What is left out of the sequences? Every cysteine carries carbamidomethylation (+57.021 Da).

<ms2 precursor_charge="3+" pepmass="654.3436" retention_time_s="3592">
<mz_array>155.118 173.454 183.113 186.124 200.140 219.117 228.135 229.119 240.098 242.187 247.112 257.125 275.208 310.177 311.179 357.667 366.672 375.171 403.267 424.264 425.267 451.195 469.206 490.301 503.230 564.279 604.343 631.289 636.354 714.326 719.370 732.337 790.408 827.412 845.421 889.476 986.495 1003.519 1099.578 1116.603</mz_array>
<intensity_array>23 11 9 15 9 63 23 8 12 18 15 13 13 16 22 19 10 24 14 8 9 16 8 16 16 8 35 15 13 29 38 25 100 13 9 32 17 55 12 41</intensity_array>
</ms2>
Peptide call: M(ox)VQQQTILNVADNSGAKK
Est. probability: 0.99
Close rivals: none
Theoretical neutral mass: 1960.0048 Da; Mass error: +2.1 ppm; Intensity explained: 75%; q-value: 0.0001; Protein match: Large ribosomal subunit protein uL14 (rplN, Q8RIG5); Protein's organism: Fusobacterium nucleatum; Precursor neutral mass: 1960.009 Da; Stretches of unproven order: M1-V2, G15-A16
Identified fragments:
183.113 → b2-CH4SO
200.140 → internal-AK
219.117 → a2
228.135 → internal-VQ
247.112 → b2
257.125 → internal-QQ
275.208 → y2
375.171 → b3
403.267 → y4
490.301 → y5
503.230 → b4
604.343 → y6
631.289 → b5
714.326 → b6-H2O
719.370 → y7
732.337 → b6
790.408 → y8
827.412 → b7-H2O
845.421 → b7
889.476 → y9
986.495 → y10-NH3
1003.519 → y10
1099.578 → y11-NH3
1116.603 → y11

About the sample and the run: The sample was taken from Fusobacterium nucleatum subsp. nucleatum ATCC 23726. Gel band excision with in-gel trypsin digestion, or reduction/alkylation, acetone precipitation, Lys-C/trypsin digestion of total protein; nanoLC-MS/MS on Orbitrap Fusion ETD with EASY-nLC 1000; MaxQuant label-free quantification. Experimental condition: strain: ATCC 23726; material: cells; genome: NZ_CP028109.1. The enzyme used for digestion was trypsin. The fragmentation method was HCD, and the measurements were made on Orbitrap Fusion.